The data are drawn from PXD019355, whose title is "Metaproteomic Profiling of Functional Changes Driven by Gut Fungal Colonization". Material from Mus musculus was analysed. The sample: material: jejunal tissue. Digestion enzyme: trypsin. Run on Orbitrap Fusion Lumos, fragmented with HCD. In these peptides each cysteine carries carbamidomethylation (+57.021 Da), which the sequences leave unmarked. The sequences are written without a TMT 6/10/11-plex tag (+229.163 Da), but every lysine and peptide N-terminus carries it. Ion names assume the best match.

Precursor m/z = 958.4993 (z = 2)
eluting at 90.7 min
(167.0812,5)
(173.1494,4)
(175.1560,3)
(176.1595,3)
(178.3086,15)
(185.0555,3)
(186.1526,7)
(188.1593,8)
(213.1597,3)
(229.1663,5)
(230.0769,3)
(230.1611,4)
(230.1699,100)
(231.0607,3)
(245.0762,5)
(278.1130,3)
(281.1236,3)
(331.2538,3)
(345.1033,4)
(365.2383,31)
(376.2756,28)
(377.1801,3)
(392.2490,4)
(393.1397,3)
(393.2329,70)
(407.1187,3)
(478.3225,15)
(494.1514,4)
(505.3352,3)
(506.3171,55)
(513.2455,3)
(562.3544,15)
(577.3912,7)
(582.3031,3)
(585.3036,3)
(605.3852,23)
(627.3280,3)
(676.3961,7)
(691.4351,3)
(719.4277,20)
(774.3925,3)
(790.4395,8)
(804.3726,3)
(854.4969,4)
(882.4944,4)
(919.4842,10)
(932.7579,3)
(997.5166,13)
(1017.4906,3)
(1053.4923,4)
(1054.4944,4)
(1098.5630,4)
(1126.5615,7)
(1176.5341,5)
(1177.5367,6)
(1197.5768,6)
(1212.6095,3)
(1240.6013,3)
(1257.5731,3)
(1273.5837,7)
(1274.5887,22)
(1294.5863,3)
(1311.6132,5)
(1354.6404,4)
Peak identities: 213.1597 -> int(LV); 230.1699 -> tag ion; 245.0762 -> int(DE); 278.1130 -> int(NY); 365.2383 -> a1; 376.2756 -> y1; 377.1801 -> int(VNY); 393.1397 -> int(NYD); 393.2329 -> b1; 478.3225 -> a2; 506.3171 -> b2; 562.3544 -> y2; 577.3912 -> a3; 605.3852 -> b3; 676.3961 -> y3; 691.4351 -> a4; 719.4277 -> b4; 790.4395 -> y4; 854.4969 -> a5; 882.4944 -> b5; 919.4842 -> y5; 997.5166 -> b6; 1017.4906 -> y6-NH3; 1098.5630 -> a7; 1126.5615 -> b7; 1197.5768 -> y7; 1212.6095 -> a8; 1240.6013 -> b8; 1294.5863 -> y8-NH3; 1311.6132 -> y8; 1354.6404 -> b9
Match: YLVNYDENNWK (confidence 99%)
Mods: only the fixed ones
Monoisotopic mass: 1914.9882 Da
Explained intensity: 75%
Backbone bonds with an ion: 10 of 10
Protein: Aminopeptidase N (Anpep, P97449)
Species: Mus musculus
Measured neutral mass: 1914.984 Da
Residues the ladder does not order: none